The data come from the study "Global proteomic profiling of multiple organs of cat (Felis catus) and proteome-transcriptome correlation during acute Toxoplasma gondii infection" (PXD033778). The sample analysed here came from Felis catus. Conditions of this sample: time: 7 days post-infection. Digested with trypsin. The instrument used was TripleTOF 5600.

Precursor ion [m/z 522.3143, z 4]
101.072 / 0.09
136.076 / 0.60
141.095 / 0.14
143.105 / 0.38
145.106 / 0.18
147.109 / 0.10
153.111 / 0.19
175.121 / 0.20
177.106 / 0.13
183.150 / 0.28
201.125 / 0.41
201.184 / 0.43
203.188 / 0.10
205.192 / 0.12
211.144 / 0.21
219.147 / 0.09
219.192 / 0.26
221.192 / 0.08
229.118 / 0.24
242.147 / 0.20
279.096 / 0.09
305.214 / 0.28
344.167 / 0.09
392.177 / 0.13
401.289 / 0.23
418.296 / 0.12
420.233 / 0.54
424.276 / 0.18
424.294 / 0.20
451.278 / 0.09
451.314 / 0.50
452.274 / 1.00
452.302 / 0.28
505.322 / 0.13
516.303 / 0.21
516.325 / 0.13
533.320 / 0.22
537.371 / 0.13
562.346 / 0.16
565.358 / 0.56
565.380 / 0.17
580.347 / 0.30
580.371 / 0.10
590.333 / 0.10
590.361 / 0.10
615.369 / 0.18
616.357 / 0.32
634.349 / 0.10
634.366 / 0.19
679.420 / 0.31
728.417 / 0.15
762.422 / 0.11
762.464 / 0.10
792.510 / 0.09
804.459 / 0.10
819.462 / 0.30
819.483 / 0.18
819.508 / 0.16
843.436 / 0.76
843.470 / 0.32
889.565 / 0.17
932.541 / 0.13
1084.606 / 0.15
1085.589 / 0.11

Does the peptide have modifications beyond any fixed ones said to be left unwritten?
Yes. To be listed: an iTRAQ 8-plex tag on the N-terminus and an iTRAQ 8-plex tag on K12.

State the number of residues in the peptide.
Residues: 12.

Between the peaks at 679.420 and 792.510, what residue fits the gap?
The residue mass of leucine or isoleucine (L/I) is 113.084, which matches the gap of 113.090.

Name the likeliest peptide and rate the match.
[iTRAQ8plex]-FLYDLQLPIVEK[iTRAQ8plex] [99%]

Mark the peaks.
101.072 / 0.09 [?]
136.076 / 0.60 [imm(Y)]
141.095 / 0.14 [?]
143.105 / 0.38 [?]
145.106 / 0.18 [?]
147.109 / 0.10 [?]
153.111 / 0.19 [?]
175.121 / 0.20 [?]
177.106 / 0.13 [?]
183.150 / 0.28 [?]
201.125 / 0.41 [?]
201.184 / 0.43 [?]
203.188 / 0.10 [?]
205.192 / 0.12 [?]
211.144 / 0.21 [?]
219.147 / 0.09 [?]
219.192 / 0.26 [?]
221.192 / 0.08 [?]
229.118 / 0.24 [?]
242.147 / 0.20 [?]
279.096 / 0.09 [?]
305.214 / 0.28 [?]
344.167 / 0.09 [?]
392.177 / 0.13 [internal LYD]
401.289 / 0.23 [?]
418.296 / 0.12 [?]
420.233 / 0.54 [?]
424.276 / 0.18 [?]
424.294 / 0.20 [a1]
451.278 / 0.09 [?]
451.314 / 0.50 [y1]
452.274 / 1.00 [b1]
452.302 / 0.28 [?]
505.322 / 0.13 [?]
516.303 / 0.21 [?]
516.325 / 0.13 [?]
533.320 / 0.22 [?]
537.371 / 0.13 [a2]
562.346 / 0.16 [y2-H2O]
565.358 / 0.56 [b2]
565.380 / 0.17 [?]
580.347 / 0.30 [?]
580.371 / 0.10 [y2]
590.333 / 0.10 [?]
590.361 / 0.10 [?]
615.369 / 0.18 [?]
616.357 / 0.32 [?]
634.349 / 0.10 [?]
634.366 / 0.19 [?]
679.420 / 0.31 [y3]
728.417 / 0.15 [b3]
762.422 / 0.11 [?]
762.464 / 0.10 [?]
792.510 / 0.09 [y4]
804.459 / 0.10 [?]
819.462 / 0.30 [?]
819.483 / 0.18 [?]
819.508 / 0.16 [?]
843.436 / 0.76 [?]
843.470 / 0.32 [b4]
889.565 / 0.17 [y5]
932.541 / 0.13 [?]
1084.606 / 0.15 [b6]
1085.589 / 0.11 [?]